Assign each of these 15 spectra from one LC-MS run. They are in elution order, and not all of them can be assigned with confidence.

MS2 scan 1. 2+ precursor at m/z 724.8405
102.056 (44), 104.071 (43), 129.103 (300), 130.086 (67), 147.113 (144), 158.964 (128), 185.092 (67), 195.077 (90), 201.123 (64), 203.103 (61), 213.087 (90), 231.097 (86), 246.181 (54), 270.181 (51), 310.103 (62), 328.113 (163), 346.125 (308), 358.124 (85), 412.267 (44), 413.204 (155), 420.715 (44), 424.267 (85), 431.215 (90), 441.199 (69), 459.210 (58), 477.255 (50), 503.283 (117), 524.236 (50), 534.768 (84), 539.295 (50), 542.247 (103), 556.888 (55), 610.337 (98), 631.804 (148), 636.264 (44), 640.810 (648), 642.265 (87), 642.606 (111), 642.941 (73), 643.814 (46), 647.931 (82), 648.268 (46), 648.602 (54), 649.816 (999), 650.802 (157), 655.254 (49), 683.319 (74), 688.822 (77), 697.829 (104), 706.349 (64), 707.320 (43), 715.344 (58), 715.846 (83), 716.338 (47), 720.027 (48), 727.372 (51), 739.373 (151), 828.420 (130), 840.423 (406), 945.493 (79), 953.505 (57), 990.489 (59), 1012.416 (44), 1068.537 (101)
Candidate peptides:
1. ETDITEADHK[Hex]K (prob. 0.25)
Fragment assignments:
mz,ion
346.125,b3
129.103,y1-H2O
328.113,b3-H2O
147.113,y1
542.247,b5-H2O
213.087,b2-H2O
431.215,a4
231.097,b2
441.199,b4-H2O
130.086,y1-NH3
203.103,a2
459.210,b4
102.056,a1
1012.416,b9

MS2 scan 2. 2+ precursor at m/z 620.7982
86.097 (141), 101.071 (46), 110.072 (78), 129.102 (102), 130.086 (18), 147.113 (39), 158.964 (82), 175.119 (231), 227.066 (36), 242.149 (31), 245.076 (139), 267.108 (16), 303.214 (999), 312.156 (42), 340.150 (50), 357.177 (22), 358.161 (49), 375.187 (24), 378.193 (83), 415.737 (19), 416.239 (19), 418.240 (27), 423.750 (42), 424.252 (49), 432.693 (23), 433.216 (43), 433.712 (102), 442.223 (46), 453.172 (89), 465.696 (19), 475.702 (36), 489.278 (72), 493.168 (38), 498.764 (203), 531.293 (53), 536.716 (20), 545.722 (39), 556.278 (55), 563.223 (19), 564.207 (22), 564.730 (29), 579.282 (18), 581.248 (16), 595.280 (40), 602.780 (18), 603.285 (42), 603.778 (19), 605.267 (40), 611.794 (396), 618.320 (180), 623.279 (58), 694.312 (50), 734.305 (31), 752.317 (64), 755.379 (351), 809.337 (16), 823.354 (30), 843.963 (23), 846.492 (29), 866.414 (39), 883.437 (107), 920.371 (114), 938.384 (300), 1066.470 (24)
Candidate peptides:
1. VRVSDDEDRK plus a sodium ion in place of a proton (+21.982 Da), site not determined (prob. 0.90)
Fragment assignments:
mz,ion
303.214,y2
611.794,parent-H2O++
938.384,b8
920.371,b8-H2O
129.102,y1-H2O
694.312,b6
147.113,y1
823.354,b7
418.240,y3
579.282,b5
130.086,y1-NH3

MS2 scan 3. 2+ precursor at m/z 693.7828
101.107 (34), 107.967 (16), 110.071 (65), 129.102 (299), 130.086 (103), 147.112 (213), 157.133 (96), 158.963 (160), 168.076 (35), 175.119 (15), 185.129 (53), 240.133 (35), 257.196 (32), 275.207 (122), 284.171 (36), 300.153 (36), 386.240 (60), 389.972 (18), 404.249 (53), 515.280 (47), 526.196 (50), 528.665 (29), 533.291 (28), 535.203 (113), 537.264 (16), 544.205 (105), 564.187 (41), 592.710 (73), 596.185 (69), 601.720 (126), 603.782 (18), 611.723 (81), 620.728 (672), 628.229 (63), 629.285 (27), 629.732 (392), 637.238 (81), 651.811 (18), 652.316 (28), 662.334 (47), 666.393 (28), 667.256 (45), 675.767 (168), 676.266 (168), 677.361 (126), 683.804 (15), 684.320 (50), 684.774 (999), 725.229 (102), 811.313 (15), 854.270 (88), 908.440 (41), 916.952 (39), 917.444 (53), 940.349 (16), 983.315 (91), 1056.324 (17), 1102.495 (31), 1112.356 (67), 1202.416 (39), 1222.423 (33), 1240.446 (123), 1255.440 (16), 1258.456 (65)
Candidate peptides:
1. LADEEEEEEKK with a calcium ion in place of two protons (+37.947 Da); the site is not settled (prob. 0.90)
Fragment assignments:
mz,ion
684.774,parent-H2O++
620.728,b10++
129.102,y1-H2O
147.112,y1
601.720,y9++
1240.446,b10
275.207,y2
535.203,y8-H2O++
544.205,y8++
130.086,y1-NH3
725.229,b6
157.133,a2
983.315,b8
854.270,b7
637.238,y10++
611.723,b10-H2O++
592.710,y9-H2O++
596.185,b5
1112.356,b9
628.229,y10-H2O++
386.240,y3-H2O
185.129,b2
404.249,y3
515.280,y4-H2O
662.334,y5
300.153,b3
101.107,imm K
257.196,y2-H2O
533.291,y4

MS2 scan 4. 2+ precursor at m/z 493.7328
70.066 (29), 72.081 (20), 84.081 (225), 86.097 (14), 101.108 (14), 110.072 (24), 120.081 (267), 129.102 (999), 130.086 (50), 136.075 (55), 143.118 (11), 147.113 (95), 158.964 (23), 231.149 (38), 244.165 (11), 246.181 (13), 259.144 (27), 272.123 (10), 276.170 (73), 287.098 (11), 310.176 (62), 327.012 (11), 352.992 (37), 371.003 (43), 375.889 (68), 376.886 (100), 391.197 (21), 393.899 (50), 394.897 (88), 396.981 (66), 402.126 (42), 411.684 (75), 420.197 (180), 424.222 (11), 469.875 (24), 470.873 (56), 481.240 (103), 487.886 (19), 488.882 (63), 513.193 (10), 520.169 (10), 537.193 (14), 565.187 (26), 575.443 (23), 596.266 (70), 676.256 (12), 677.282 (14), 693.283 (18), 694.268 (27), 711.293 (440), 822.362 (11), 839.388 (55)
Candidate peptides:
1. FKDDGNYK (prob. 0.99)
Fragment assignments:
mz,ion
129.102,y1-H2O
711.293,y6
120.081,imm F
84.081,imm K-NH3
420.197,y7++
481.240,y4
147.113,y1
411.684,y7-NH3++
276.170,b2
596.266,y5
310.176,y2
839.388,y7
136.075,imm Y
130.086,y1-NH3
402.126,internal DDGN
259.144,b2-NH3
694.268,y6-NH3
391.197,b3
693.283,y6-H2O
677.282,b6
101.108,imm K
287.098,internal DGN
822.362,y7-NH3
424.222,y3

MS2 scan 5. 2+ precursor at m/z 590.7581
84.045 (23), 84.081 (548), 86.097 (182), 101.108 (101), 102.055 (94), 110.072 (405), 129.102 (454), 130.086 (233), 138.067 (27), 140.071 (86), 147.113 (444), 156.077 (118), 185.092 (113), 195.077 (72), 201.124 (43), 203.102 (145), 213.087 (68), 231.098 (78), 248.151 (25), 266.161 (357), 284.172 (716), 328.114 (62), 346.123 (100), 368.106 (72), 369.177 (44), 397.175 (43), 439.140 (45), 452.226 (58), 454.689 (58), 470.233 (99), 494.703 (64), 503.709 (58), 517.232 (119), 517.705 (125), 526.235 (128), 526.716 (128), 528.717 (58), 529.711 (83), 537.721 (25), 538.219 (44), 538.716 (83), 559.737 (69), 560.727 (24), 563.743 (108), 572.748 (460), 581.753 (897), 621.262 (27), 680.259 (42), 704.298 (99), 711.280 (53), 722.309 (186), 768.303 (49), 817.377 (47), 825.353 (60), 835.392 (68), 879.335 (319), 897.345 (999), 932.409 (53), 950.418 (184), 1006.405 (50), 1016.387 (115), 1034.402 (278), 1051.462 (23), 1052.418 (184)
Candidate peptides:
1. ETDITEADHK, carrying a sodium ion in place of a proton (+21.982 Da) at an undetermined site (prob. 0.90)
Fragment assignments:
mz,ion
897.345,b8
581.753,parent-H2O++
284.172,y2
84.081,imm K-NH3
129.102,y1-H2O
147.113,y1
110.072,imm H
266.161,y2-H2O
879.335,b8-H2O
1034.402,b9
130.086,y1-NH3
722.309,y6
950.418,y8
86.097,imm L/I
203.102,a2
526.235,y9++
517.705,b9++
517.232,y9-H2O++
1016.387,b9-H2O
101.108,imm K
346.123,b3
704.298,y6-H2O
470.233,y4
102.055,a1
231.098,b2
835.392,y7
213.087,b2-H2O
328.114,b3-H2O
452.226,y4-H2O
711.280,b6
932.409,y8-H2O
1006.405,a9
817.377,y7-H2O
439.140,internal TE[Cation:Na]AD
621.262,y5
1051.462,y9
84.045,imm E-H2O

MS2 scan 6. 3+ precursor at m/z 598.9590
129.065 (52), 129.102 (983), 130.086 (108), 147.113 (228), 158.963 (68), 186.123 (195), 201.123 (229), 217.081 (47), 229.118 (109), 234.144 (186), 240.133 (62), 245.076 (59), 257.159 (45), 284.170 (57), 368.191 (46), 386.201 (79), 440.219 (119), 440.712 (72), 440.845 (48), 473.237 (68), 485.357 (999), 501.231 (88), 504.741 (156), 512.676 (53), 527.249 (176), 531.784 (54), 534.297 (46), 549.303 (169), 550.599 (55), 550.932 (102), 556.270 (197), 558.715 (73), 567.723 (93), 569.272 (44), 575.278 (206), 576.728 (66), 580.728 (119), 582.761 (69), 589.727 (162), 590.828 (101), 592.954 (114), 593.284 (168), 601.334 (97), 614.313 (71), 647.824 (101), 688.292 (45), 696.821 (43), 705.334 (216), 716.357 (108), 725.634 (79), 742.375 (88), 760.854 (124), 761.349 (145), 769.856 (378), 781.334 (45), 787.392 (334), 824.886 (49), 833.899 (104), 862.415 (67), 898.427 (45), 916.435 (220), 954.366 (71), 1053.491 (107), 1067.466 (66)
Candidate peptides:
1. AGKEDIQHEADKAN[Ammonia-loss]GTK (prob. 0.70)
Fragment assignments:
mz,ion
129.102,y1-H2O
769.856,y14++
787.392,y8
201.123,internal DI-CO
147.113,y1
916.435,y9
705.334,y13++
575.278,y16+++
556.270,y15+++
186.123,internal GK
527.249,y10++
593.284,parent-NH3+++
504.741,b9++
761.349,y14-NH3++
760.854,y14-H2O++
440.219,b8++
592.954,parent-H2O+++
229.118,internal DI
130.086,y1-NH3
716.357,y7
1053.491,y10
833.899,y15++
647.824,y12++
601.334,y6
501.231,b5
742.375,b7
386.201,b4
614.313,b6
582.761,y11-NH3++
473.237,y5
862.415,y16++
240.133,b3-NH3
245.076,internal ED
129.065,b2
824.886,b16++
217.081,internal ED-CO
368.191,b4-H2O
898.427,y9-H2O
257.159,b3
696.821,y13-NH3++

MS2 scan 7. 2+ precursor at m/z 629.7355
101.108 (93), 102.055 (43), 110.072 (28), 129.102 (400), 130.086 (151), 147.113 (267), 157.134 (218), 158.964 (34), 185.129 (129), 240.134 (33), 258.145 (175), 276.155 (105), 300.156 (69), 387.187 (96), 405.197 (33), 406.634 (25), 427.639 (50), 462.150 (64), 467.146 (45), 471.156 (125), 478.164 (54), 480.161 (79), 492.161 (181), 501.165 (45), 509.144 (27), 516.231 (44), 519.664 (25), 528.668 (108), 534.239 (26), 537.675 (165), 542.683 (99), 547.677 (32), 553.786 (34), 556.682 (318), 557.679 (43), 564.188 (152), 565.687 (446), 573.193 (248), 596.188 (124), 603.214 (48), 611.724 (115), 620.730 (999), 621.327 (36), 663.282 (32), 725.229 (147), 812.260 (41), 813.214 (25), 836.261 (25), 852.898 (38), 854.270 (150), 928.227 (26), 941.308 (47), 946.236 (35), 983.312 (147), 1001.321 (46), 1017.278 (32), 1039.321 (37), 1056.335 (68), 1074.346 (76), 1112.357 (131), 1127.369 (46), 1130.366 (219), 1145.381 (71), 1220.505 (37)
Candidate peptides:
1. LADEEEEEEK and a calcium ion in place of two protons (+37.947 Da), position not fixed by the fragments (prob. 0.90)
Fragment assignments:
mz,ion
620.730,parent-H2O++
129.102,y1-H2O
147.113,y1
573.193,y9++
157.134,a2
258.145,y2-H2O
537.675,y8++
564.188,y9-H2O++
130.086,y1-NH3
854.270,b7
725.229,b6
983.312,b8
1112.357,b9
185.129,b2
471.156,y7-H2O++
596.188,b5
528.668,y8-H2O++
276.155,y2
387.187,y3-H2O
101.108,imm K
480.161,y7++
1074.346,y8
1145.381,y9
300.156,b3
1056.335,y8-H2O
941.308,y7-H2O
1127.369,y9-H2O
516.231,y4-H2O
102.055,imm E
812.260,y6-H2O
405.197,y3
663.282,y5
534.239,y4
406.634,y6-H2O++
836.261,b7-H2O

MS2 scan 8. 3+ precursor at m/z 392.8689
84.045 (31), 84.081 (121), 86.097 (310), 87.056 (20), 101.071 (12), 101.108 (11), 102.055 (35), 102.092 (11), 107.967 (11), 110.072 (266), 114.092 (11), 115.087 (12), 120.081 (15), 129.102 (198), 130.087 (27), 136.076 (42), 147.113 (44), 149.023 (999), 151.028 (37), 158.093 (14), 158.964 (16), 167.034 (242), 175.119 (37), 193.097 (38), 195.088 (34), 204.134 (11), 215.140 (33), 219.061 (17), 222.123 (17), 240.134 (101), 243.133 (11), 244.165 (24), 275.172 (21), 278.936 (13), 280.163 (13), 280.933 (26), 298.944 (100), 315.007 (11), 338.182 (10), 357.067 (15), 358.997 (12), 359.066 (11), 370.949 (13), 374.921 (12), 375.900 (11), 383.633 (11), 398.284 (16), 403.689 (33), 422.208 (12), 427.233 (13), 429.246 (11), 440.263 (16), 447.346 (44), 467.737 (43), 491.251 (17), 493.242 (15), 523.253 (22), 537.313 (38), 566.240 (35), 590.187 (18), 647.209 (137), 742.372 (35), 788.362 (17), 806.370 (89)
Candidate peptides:
1. LEKPSEAM[Oxidation]AGK (prob. 0.98)
Fragment assignments:
mz,ion
86.097,imm L/I
129.102,y1-H2O
84.081,imm K-NH3
806.370,y8
147.113,y1
467.737,y9++
102.055,imm E
742.372,y8-CH4SO
403.689,y8++
215.140,a2
84.045,imm E-H2O
130.087,y1-NH3
523.253,y10-H2O++
275.172,y3
788.362,y8-H2O
493.242,y5
422.208,y4
243.133,b2
204.134,y2
101.108,imm K
429.246,y5-CH4SO

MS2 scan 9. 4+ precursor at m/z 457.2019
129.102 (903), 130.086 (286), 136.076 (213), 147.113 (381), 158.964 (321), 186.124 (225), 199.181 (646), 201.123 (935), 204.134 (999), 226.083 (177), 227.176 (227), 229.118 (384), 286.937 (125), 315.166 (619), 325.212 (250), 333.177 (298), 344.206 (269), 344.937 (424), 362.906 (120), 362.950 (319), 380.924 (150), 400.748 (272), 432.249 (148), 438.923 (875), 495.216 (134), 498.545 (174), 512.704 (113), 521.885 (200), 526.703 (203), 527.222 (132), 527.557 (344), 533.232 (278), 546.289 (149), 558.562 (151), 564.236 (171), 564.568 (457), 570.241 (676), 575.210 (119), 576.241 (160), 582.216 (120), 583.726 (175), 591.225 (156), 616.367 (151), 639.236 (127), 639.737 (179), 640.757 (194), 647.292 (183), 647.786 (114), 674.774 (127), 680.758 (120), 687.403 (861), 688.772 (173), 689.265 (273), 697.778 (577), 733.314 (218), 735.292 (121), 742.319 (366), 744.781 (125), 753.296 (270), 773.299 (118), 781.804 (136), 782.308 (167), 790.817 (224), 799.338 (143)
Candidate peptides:
1. VENGDENKQVENVEGK with a calcium ion in place of two protons (+37.947 Da) (unlocalised) (prob. 0.90)
Fragment assignments:
mz,ion
204.134,y2
201.123,a2
129.102,y1-H2O
315.166,a3
697.778,b12++
229.118,b2
147.113,y1
742.319,y13++
333.177,y3
130.086,y1-NH3
533.232,y14+++
689.265,b12-NH3++
186.124,y2-H2O
733.314,y13-H2O++
526.703,b9++
640.757,b11++
647.292,y11-H2O++
688.772,b12-H2O++
576.241,b10++
546.289,y5
432.249,y4
799.338,y14++
495.216,y13+++
647.786,y11-NH3++

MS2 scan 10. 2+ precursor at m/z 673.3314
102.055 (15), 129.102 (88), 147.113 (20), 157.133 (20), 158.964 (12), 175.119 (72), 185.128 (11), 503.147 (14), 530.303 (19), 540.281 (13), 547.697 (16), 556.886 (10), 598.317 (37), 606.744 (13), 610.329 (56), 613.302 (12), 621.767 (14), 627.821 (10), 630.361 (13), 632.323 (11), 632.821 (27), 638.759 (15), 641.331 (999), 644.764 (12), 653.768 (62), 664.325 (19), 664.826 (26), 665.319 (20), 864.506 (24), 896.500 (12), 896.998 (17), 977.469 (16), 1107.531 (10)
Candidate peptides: no confident match

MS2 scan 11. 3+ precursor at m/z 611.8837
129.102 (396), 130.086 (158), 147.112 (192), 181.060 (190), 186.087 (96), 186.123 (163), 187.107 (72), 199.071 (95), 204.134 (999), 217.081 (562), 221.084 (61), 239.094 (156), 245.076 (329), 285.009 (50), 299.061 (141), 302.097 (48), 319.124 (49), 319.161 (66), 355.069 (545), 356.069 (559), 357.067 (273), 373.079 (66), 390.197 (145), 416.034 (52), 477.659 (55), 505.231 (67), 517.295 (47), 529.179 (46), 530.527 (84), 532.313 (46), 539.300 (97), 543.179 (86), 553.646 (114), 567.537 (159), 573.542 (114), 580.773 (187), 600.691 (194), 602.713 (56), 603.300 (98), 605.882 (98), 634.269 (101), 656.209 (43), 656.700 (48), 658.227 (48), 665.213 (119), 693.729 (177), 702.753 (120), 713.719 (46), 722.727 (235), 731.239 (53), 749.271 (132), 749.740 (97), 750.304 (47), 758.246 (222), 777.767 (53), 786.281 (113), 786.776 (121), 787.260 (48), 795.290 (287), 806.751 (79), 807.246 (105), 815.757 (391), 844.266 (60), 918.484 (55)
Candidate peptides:
1. DEGQAEATNMDEDADGK and a calcium ion in place of two protons (+37.947 Da), position not fixed by the fragments (prob. 0.90)
Fragment assignments:
mz,ion
204.134,y2
217.081,a2
129.102,y1-H2O
245.076,b2
795.290,y15++
147.112,y1
186.123,y2-H2O
130.086,y1-NH3
390.197,y4
786.776,y15-NH3++
702.753,y13++
573.542,y16+++
786.281,y15-H2O++
634.269,y6
605.882,parent-H2O+++
530.527,y15+++
187.107,y2-NH3
505.231,y5
319.161,y3
658.227,y12-H2O++
302.097,b3

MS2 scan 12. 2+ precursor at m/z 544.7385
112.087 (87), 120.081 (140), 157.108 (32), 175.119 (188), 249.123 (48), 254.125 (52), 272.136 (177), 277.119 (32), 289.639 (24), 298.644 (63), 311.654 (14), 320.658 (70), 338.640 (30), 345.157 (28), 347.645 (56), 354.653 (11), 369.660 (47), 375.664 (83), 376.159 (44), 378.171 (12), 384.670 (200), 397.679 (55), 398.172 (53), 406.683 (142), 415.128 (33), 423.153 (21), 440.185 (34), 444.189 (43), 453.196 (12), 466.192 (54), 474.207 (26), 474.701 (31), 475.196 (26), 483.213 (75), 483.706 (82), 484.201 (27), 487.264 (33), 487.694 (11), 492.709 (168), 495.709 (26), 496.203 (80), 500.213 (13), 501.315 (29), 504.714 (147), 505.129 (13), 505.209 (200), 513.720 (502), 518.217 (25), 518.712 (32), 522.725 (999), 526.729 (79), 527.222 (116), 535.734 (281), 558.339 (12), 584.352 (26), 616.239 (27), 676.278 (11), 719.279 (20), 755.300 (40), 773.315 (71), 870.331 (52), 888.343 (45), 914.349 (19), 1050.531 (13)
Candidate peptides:
1. FEGDTLVNR with a calcium ion in place of two protons (+37.947 Da); the site is not settled (prob. 0.90)
Fragment assignments:
mz,ion
535.734,parent-H2O++
175.119,y1
272.136,y2-NH3
406.683,y7++
120.081,imm F
112.087,imm R-NH3
397.679,y7-H2O++
398.172,y7-NH3++
249.123,a2
369.660,y6-NH3++
277.119,b2
157.108,y1-H2O
501.315,y4
584.352,y5-H2O
378.171,y6++

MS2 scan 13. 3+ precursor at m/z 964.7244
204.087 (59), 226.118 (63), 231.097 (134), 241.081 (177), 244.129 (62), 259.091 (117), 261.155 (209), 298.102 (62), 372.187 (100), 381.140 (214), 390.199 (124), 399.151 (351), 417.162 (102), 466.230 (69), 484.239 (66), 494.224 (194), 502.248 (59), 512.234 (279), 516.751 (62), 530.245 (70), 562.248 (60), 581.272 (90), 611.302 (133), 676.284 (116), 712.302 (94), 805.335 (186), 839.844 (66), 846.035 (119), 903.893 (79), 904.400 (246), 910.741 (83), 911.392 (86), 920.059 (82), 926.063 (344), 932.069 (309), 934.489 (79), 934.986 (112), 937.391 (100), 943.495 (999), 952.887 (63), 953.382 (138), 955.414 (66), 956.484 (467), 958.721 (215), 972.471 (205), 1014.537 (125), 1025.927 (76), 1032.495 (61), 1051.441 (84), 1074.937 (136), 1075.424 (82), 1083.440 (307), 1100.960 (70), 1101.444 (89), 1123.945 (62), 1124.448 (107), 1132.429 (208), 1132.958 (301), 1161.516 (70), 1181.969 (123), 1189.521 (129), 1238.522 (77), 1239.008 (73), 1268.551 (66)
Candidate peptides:
1. EEGTLVDEDKGT[Phospho]DM[Oxidation]DEKVENGDENK (prob. 0.95)
Fragment assignments:
mz,ion
399.151,b4-H2O
932.069,parent-H3PO4+++
1083.440,y19-H3PO4++
1132.958,y20-H3PO4++
512.234,b5-H2O
904.400,y8
958.721,parent-H2O+++
261.155,y2
1132.429,y19++
805.335,y7
241.081,b2-H2O
953.382,y16++ 13C
231.097,a2
611.302,b6-H2O
1189.521,y21-H3PO4++
390.199,y3
1181.969,y20++
259.091,b2
676.284,y6
417.162,b4
372.187,y3-H2O
712.302,y12++
581.272,y10++
903.893,y16-H3PO4++
1238.522,y21++
1025.927,y18-H3PO4++
530.245,b5
1268.551,y23-H3PO4++
839.844,y15-H3PO4++
952.887,y16++
298.102,b3-H2O
516.751,y9++
244.129,y2-NH3
1032.495,y9
562.248,y5
502.248,a5

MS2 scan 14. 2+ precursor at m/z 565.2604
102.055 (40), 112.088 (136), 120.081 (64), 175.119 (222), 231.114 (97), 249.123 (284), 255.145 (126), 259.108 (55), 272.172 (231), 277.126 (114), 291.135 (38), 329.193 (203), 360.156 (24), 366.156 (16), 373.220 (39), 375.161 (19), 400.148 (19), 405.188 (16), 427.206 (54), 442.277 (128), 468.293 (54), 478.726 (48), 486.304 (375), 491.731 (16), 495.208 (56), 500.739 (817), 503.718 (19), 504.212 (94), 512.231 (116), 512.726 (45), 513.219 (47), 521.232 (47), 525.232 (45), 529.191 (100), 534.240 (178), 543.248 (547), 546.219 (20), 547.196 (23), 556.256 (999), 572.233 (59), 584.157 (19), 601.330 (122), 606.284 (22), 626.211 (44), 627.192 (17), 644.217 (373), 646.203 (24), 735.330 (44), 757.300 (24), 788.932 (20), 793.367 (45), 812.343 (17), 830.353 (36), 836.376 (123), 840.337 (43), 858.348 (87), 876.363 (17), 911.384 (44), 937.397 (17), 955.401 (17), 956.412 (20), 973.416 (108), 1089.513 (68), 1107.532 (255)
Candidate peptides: unknown

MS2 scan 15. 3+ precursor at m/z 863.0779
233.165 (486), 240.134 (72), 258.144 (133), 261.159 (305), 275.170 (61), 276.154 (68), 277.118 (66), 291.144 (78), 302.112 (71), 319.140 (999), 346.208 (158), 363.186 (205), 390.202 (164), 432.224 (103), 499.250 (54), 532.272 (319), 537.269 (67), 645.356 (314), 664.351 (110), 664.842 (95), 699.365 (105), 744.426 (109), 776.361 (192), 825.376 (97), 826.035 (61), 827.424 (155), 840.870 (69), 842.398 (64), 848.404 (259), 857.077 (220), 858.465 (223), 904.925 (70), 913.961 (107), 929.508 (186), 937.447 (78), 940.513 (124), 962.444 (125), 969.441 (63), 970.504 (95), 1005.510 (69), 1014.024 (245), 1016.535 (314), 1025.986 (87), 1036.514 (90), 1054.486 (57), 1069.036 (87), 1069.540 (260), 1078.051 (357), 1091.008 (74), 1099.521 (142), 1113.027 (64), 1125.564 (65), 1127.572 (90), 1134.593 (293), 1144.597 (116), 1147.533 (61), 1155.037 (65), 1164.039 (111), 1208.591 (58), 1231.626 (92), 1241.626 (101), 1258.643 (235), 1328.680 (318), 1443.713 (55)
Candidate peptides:
1. LFEFLEKPHVTGDVTGDTTVSEK, carrying a calcium ion in place of two protons (+37.947 Da) at an undetermined site (prob. 0.90)
Fragment assignments:
mz,ion
233.165,a2
261.159,b2
857.077,parent-H2O+++
363.186,y3
776.361,b13++
390.202,b3
1099.521,y20++
258.144,y2-H2O
962.444,b17++
1164.039,y21++
664.351,y6
1036.514,y10
1025.986,y19++
937.447,y9
1091.008,y20-NH3++
904.925,b16++
840.870,y16++
276.154,y2
537.269,b4
1155.037,y21-H2O++
1113.027,b20++
969.441,y18++
1147.533,b21-H2O++
1054.486,b19-H2O++

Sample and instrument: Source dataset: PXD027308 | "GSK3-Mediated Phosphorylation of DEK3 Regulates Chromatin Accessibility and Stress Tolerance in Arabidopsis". The sample originates from Arabidopsis thaliana. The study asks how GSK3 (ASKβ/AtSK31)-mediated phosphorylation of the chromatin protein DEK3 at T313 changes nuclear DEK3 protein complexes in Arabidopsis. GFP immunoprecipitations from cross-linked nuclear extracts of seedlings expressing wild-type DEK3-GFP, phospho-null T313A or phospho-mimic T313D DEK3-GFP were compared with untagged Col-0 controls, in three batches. Sample details: material: seedling nuclei; time: 10 days old; genotype: DEK3-GFP wild type; treatment: GFP immunoprecipitation; extract: anti-GFP pull-down of cross-linked nuclear extract. Enzyme used for proteolysis: trypsin. Spectra from Q Exactive, fragmentation method HCD.